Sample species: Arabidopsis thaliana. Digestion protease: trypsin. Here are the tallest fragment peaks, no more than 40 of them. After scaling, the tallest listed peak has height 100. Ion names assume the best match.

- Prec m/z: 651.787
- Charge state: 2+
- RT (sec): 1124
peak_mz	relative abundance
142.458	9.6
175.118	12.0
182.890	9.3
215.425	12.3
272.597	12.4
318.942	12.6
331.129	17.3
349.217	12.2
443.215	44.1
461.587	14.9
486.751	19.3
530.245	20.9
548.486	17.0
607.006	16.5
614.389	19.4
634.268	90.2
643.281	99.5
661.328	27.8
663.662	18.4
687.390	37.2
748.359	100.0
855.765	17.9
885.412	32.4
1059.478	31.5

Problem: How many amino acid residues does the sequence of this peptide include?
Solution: 11 amino acid residues.

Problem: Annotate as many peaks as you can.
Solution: y1 +R = 175.12, y5 = 661.33, y6 +S = 748.36, y7 +H = 885.41, y7(2+) = 443.22, y9 +SS = 1059.48, y9(2+) = 530.25, b3 +NES = 331.13, precursor-NH3(2+) = 643.28

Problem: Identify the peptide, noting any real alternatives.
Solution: NESSHSQETQR [99%]

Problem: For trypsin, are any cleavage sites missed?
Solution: Count: 0.